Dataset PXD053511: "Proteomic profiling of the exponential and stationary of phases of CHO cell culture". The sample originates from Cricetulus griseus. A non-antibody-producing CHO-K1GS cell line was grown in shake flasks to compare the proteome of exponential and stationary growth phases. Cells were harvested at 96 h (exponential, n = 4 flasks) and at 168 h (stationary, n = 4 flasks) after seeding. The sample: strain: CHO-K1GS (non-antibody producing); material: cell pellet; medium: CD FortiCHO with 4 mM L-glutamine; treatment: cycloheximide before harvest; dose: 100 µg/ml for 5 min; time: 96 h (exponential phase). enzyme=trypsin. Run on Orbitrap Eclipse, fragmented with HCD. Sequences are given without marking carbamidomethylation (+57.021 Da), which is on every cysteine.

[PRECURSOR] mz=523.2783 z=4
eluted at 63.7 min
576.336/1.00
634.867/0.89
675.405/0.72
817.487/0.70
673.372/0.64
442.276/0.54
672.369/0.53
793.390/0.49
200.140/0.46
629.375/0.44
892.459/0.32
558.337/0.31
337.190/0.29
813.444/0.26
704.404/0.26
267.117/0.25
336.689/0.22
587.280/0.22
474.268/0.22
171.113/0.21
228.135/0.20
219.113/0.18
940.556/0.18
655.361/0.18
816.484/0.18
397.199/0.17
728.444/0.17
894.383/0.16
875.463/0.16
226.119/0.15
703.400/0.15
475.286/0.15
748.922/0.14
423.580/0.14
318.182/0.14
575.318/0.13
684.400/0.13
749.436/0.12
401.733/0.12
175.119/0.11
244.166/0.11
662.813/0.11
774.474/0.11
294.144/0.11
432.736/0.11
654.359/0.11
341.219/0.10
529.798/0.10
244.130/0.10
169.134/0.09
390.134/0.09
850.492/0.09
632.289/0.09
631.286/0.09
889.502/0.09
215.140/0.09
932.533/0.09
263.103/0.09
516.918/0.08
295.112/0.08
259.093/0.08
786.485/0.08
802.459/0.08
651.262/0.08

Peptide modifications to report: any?
No, none.

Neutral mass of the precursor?
Mass (neutral) 2089.084 Da, computed as (m/z − 1.00728) × 4.

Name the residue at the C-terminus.
R (arginine).

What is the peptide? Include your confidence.
AVYMEEVPLAHTAHVPGLR (confidence 99%)

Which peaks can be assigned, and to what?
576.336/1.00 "?"
634.867/0.89 "y12^2+"
675.405/0.72 "?"
817.487/0.70 "?"
673.372/0.64 "?"
442.276/0.54 "y4"
672.369/0.53 "?"
793.390/0.49 "?"
200.140/0.46 "?"
629.375/0.44 "?"
892.459/0.32 "?"
558.337/0.31 "?"
337.190/0.29 "?"
813.444/0.26 "y15^2+"
704.404/0.26 "?"
267.117/0.25 "?"
336.689/0.22 "?"
587.280/0.22 "?"
474.268/0.22 "?"
171.113/0.21 "b2"
228.135/0.20 "?"
219.113/0.18 "?"
940.556/0.18 "?"
655.361/0.18 "?"
816.484/0.18 "?"
397.199/0.17 "?"
728.444/0.17 "?"
894.383/0.16 "?"
875.463/0.16 "?"
226.119/0.15 "?"
703.400/0.15 "?"
475.286/0.15 "?"
748.922/0.14 "y14^2+"
423.580/0.14 "y12^3+"
318.182/0.14 "?"
575.318/0.13 "?"
684.400/0.13 "y13^2+"
749.436/0.12 "?"
401.733/0.12 "?"
175.119/0.11 "y1"
244.166/0.11 "?"
662.813/0.11 "?"
774.474/0.11 "?"
294.144/0.11 "?"
432.736/0.11 "?"
654.359/0.11 "?"
341.219/0.10 "?"
529.798/0.10 "y10^2+"
244.130/0.10 "?"
169.134/0.09 "?"
390.134/0.09 "int(MEE)"
850.492/0.09 "y8"
632.289/0.09 "?"
631.286/0.09 "?"
889.502/0.09 "?"
215.140/0.09 "?"
932.533/0.09 "?"
263.103/0.09 "?"
516.918/0.08 "?"
295.112/0.08 "?"
259.093/0.08 "?"
786.485/0.08 "?"
802.459/0.08 "?"
651.262/0.08 "?"
Apparently also in the isolation window: FKGPFTDVVTTNLK [z=3] - y4 475.286, y5 576.336, y6 675.405, y7 774.474, b7 793.390, y8 889.502, b8 892.459